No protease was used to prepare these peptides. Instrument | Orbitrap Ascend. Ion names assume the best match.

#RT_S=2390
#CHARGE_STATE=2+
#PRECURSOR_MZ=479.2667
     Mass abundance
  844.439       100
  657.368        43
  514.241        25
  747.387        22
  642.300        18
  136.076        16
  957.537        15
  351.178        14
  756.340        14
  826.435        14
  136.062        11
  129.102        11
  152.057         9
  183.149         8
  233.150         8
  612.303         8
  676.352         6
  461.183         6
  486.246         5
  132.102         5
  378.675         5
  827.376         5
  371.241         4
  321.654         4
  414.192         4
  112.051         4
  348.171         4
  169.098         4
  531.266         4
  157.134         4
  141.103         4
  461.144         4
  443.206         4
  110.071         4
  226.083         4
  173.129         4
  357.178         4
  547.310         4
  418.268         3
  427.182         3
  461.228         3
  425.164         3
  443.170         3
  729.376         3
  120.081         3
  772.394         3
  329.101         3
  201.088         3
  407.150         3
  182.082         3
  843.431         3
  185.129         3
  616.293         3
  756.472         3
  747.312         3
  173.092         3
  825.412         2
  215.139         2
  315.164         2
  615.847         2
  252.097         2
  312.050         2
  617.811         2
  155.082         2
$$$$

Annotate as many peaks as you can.
132.102 is y1 | 233.150 is y2 | 418.268 is y4 | 547.310 is y5 | 676.352 is y6 | 747.387 is y7 | 844.439 is y8 | 826.435 is b8 | 215.139 is y2-18 | 729.376 is y7-18 | 183.149 is a2 | 427.182 is internal PAEE | 612.303 is internal PAEEGK

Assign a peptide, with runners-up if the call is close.
LPAEEGKTL
Estimated probability: 99%

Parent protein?
Sarcoplasmic/endoplasmic reticulum calcium ATPase 1 (ATP2A1, O14983), residues 41 to 49; number of other genes with the same peptide: 1.

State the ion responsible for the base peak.
The ion y8 accounts for m/z 844.439: the last 8 residues (PAEEGKTL), charge 1+.